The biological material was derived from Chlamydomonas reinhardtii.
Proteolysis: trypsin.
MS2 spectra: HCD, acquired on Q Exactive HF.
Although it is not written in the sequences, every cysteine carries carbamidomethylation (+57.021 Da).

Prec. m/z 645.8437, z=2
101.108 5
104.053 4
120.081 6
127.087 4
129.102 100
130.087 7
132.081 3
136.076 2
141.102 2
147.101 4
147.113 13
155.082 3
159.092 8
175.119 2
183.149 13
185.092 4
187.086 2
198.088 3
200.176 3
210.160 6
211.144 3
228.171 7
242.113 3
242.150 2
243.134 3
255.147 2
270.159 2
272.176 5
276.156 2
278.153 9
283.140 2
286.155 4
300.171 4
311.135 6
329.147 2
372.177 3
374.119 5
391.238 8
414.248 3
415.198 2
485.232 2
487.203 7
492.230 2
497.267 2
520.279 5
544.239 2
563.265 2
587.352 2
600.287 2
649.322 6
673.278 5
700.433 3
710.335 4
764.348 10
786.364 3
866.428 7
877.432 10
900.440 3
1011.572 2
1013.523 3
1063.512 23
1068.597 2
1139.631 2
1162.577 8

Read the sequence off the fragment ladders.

Precursor: m/z 645.8437; charge: 2+; neutral mass: 1289.673 Da.

y ladder as read from the C-terminus, with water plus a proton (19.018) as the base:
y1 147.113: +128.095 = K
y2 278.153: +131.040 = M
y3 391.238: +113.085 = L/I
y4 520.279: +129.041 = E
y5 649.322: +129.043 = E
y6 764.348: +115.026 = D
y7 877.432: +113.084 = L/I
y8 1063.512: +186.080 = W
y9 1162.577: +99.065 = V
From the last y ion to the whole peptide (MH+): 128.10 = K

b series (read from the N-terminus; start 1.007, a proton):
b2 228.171: +227.164 = a gap that could be K + V
b3 414.248: +186.077 = W
b? 900.440: +486.192 = an open gap
b? 1013.523: +113.083 = L/I
Gap from the last b ion to MH+ - H2O: 259.15 = a gap that could be K + M

The match is the peptide KVWLDEELMK. Its calculated mass is 1289.669 Da. Note that the steps do not separate L from I.

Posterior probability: 0.99
Fragment matches: 147.11 = y1; 278.15 = y2; 391.24 = y3; 520.28 = y4; 649.32 = y5; 764.35 = y6; 877.43 = y7; 1063.51 = y8; 1162.58 = y9; 228.17 = b2; 414.25 = b3; 900.44 = b7; 1013.52 = b8; 129.10 = y1-H2O; 130.09 = y1-NH3; 210.16 = b2-H2O; 211.14 = b2-NH3; 101.11 = a1; 200.18 = a2; 372.18 = internal EEL; 374.12 = internal DEE; 415.20 = internal WLD; 487.20 = internal LDEE; 544.24 = internal WLDE; 104.05 = imm M; 159.09 = imm W